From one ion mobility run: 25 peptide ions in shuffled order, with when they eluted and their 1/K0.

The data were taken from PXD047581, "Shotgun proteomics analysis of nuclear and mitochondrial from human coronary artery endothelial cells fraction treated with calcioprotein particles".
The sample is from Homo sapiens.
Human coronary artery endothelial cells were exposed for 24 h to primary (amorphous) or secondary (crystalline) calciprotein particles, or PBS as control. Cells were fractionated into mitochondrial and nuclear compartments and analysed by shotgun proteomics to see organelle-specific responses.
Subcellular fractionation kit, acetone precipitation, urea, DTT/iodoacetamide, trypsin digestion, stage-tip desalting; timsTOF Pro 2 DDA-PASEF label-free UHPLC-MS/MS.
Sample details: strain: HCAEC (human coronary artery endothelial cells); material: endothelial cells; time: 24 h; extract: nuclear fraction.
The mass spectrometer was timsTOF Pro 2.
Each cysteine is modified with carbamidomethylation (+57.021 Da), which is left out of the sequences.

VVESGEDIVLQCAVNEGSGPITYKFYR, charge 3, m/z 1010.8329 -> 1/K0 1.125, RT 42.6 min
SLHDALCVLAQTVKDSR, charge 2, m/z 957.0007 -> 1/K0 1.242, RT 38.4 min
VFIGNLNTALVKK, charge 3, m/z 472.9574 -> 1/K0 0.779, RT 28.9 min
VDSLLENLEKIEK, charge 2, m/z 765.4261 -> 1/K0 1.090, RT 38.2 min
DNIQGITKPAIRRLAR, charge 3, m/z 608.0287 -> 1/K0 0.888, RT 17.5 min
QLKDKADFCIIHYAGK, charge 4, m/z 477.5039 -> 1/K0 0.799, RT 20.4 min
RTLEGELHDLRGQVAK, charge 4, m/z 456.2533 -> 1/K0 0.782, RT 19.0 min
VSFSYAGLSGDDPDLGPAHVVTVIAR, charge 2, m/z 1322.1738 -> 1/K0 1.361, RT 45.0 min
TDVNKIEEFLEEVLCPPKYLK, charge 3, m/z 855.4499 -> 1/K0 1.071, RT 52.5 min
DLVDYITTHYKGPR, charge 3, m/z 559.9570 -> 1/K0 0.857, RT 34.6 min
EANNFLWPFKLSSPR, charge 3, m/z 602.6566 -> 1/K0 0.852, RT 44.4 min
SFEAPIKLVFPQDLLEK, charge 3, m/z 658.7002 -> 1/K0 0.822, RT 49.2 min
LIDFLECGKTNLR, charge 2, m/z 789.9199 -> 1/K0 1.077, RT 32.4 min
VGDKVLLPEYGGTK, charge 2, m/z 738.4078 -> 1/K0 1.014, RT 21.5 min
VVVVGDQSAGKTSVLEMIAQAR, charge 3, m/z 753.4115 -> 1/K0 1.025, RT 40.2 min
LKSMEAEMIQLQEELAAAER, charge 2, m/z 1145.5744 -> 1/K0 1.243, RT 46.2 min
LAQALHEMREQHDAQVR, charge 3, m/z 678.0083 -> 1/K0 0.910, RT 10.7 min
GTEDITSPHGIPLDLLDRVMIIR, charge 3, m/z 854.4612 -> 1/K0 0.962, RT 50.5 min
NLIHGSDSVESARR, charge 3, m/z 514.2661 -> 1/K0 0.825, RT 9.2 min
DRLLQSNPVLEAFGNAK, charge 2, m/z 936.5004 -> 1/K0 1.144, RT 40.6 min
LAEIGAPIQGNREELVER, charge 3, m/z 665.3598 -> 1/K0 0.873, RT 26.1 min
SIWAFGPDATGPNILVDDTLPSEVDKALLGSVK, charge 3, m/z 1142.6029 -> 1/K0 1.125, RT 52.7 min
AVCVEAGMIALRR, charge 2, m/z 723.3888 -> 1/K0 1.043, RT 26.2 min
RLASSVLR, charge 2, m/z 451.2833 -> 1/K0 0.825, RT 9.6 min
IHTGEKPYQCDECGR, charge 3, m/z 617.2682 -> 1/K0 0.825, RT 7.8 min